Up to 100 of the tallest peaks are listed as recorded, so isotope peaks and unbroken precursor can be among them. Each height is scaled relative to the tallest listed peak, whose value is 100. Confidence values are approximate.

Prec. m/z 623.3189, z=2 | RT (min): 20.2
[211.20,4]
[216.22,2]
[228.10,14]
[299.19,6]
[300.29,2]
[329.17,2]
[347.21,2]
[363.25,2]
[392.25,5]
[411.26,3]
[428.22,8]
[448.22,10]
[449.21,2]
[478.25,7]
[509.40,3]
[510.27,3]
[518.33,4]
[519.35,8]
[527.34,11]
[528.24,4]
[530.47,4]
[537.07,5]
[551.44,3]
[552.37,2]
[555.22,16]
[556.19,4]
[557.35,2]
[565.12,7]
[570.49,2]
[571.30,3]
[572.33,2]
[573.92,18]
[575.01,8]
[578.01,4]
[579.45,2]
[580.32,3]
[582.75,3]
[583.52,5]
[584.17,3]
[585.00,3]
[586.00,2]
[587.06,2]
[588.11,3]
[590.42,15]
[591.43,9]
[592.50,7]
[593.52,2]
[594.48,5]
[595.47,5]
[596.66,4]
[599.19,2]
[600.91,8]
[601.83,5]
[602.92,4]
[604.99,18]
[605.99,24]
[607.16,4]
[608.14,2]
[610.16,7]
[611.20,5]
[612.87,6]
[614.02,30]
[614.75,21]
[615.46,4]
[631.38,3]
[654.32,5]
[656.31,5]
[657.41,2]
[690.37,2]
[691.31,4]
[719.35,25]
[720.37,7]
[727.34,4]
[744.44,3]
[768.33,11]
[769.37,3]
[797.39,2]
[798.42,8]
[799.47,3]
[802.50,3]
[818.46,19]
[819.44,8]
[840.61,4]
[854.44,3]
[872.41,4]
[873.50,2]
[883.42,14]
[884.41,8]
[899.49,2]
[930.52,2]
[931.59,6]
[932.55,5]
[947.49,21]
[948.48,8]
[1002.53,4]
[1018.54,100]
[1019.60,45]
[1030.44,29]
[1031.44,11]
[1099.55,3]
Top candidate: VQAEVEAATEAK (99%)
Mods: none
Calculated mass: 1244.6248 Da
Precursor mass error: -1.3 ppm
Backbone bonds with an ion: 10 of 11
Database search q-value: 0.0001
Order taken from the database: E10-A11
Fragment ions:
y10	1018.54
y10 isotope	1019.60
y7	719.35
y9	947.49
y8	818.46
y11^2+	573.92
y6	590.42
b2	228.10
b5	527.34
y4	448.22
b4	428.22
b8	798.42
y5	519.35
y8 isotope	819.44
y9 isotope	948.48
y7 isotope	720.37
b3	299.19
b6	656.31
b7	727.34
b5 isotope	528.24
b2-17	211.20
b8 isotope	799.47
b4-17	411.26
b11	1099.55
b9	899.49
y3-18	329.17
y3	347.21
b6 isotope	657.41
y4 isotope	449.21

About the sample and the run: Sample: Chlamydomonas reinhardtii. Digested with trypsin. MS/MS fragmentation: CID. Low-resolution MS/MS; allow 0.5 m/z on fragment masses.